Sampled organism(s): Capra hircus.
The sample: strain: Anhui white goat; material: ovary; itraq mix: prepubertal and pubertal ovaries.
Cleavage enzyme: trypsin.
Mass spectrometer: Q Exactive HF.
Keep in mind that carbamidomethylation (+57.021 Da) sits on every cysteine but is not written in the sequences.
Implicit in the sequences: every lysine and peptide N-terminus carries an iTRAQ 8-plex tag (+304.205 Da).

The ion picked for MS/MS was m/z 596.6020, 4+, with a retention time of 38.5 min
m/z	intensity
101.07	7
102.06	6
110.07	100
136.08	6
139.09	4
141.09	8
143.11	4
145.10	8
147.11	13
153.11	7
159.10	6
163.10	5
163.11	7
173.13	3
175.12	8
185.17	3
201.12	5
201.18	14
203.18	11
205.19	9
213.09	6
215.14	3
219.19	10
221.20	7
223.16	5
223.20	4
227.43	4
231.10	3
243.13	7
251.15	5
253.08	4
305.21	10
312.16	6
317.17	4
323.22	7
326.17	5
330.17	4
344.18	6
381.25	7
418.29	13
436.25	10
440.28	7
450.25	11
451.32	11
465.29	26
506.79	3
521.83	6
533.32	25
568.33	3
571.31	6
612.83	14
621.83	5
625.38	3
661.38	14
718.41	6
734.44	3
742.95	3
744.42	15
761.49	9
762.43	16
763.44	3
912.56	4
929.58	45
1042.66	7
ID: LDQTHLETVIPAPGKR [almost certain, 99%]
Mods: only the fixed ones
Precursor mass error: -2.3 ppm
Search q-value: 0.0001
Neutral mass: 2382.379 Da
Identified fragments: immonium Q at 101.07, immonium E at 102.06, immonium H at 110.07, int TV-CO at 173.13, y1 at 175.12, int TV at 201.12, int ET-H2O at 213.09, int ET at 231.10, int LE at 243.13, intact tag at 305.21, int ETV-H2O at 312.16, int ETV at 330.17, y4++ at 381.25, b1 at 418.29, b5++ at 450.25, y6++ at 465.29, b6++ at 506.79, y7++ at 521.83, b2 at 533.32, b7++ at 571.31, b8-H2O++ at 612.83, b8++ at 621.83, b3 at 661.38, y11-NH3++ at 734.44, y11++ at 742.95, b4-H2O at 744.42, y4 at 761.49, b4 at 762.43, y6-NH3 at 912.56, y6 at 929.58, y7 at 1042.66